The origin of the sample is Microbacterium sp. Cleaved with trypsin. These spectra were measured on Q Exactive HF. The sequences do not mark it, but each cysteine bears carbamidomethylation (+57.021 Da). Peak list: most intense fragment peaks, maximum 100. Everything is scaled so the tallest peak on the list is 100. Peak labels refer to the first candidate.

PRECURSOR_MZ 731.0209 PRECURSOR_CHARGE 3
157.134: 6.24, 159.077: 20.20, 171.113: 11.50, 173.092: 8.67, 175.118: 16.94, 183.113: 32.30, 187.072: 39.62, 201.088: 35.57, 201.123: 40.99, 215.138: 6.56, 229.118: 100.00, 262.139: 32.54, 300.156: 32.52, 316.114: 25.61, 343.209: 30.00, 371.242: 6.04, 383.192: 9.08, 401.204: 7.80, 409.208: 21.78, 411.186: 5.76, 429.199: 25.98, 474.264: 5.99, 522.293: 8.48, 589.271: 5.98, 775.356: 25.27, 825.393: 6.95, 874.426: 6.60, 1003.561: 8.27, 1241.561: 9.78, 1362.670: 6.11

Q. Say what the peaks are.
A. y2 +DK at 262.14, y3 +F at 409.21, y4 +L at 522.29, y8 at 1003.56, y11 +DED at 1362.67, y14^2 +GET at 825.39, b2 +LD at 229.12, b3 +A at 300.16, b4 +E at 429.20, b4-H2O at 411.19, a2 at 201.12, a4 at 401.20, int DA-CO at 159.08, int LG at 171.11, int AE-CO at 173.09, int DA at 187.07, int AE at 201.09, int DAE at 316.11

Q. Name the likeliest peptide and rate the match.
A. LDAELGETDEDDRPILFDK
Reliability: 0.99